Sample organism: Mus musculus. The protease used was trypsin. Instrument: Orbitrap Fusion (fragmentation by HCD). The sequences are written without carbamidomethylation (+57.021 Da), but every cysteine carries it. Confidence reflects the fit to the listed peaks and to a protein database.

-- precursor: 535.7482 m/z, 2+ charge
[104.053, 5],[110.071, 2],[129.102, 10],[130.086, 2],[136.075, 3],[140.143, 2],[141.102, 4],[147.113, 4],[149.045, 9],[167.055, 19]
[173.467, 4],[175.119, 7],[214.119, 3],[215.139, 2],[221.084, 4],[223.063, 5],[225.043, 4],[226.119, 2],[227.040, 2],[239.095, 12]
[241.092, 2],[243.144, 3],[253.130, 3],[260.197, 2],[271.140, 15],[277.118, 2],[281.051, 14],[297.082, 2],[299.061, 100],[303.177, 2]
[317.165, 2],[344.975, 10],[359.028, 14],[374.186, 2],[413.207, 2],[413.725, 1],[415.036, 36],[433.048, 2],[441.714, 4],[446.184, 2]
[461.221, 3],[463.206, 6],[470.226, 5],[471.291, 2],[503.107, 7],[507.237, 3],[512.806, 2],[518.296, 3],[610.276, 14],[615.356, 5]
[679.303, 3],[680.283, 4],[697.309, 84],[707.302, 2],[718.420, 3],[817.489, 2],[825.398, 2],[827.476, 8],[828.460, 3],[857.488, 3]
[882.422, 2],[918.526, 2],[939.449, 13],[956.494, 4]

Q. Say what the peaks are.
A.
M immonium	104.053
y1	175.119
y2	303.177
b2	374.186
y3-NH3	446.184
b3	461.221
y3	463.206
y6++	470.226
y4	610.276
y5-H2O	679.303
y5-NH3	680.283
y5	697.309
y6	939.449

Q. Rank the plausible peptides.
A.
  MK[GG]SFCQR	high

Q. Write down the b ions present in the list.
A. b2 and b3.

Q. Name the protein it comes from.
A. Glucose-6-phosphate isomerase (Gpi, P06745), residues 129 to 135 (other genes whose proteins hold it: 1).

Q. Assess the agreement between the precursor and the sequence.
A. By calculation the m/z is 535.7471, which means an error of +2.0 ppm.